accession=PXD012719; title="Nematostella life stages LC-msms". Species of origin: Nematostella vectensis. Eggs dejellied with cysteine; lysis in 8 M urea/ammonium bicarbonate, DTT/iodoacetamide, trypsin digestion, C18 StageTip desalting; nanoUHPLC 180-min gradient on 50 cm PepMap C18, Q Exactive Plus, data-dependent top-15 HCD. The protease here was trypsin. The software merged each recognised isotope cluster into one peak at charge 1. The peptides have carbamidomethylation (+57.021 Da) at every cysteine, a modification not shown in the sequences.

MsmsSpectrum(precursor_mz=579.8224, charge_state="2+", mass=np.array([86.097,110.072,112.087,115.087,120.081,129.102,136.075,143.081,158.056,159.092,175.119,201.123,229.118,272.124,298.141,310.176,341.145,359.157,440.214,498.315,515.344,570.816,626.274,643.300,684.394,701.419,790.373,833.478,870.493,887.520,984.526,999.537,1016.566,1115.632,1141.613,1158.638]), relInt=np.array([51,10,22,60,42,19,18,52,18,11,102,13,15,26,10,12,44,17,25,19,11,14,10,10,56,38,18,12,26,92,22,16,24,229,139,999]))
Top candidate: (carb)-VESVWALRR (very likely, 90%)
Modifications: carbamylation on the N-terminus
Formula: C51H83N17O14
Calculated monoisotopic mass: 1157.6305 Da
Precursor mass error: -0.3 ppm
Residues the ladder does not order: A6-R8
Peak assignments:
- 86.097: Imm-L/I
- 112.087: Imm-R-NH3
- 115.087: a1
- 143.081: b1
- 159.092: Imm-W
- 175.119: y1
- 272.124: b2
- 341.145: b3-H2O
- 359.157: b3
- 440.214: b4-H2O
- 498.315: y4-NH3
- 515.344: y4
- 570.816: precursor-H2O++
- 684.394: y5-NH3
- 701.419: y5
- 870.493: y7-NH3
- 887.520: y7
- 984.526: b8
- 999.537: y8-NH3
- 1016.566: y8
- 1158.638: precursor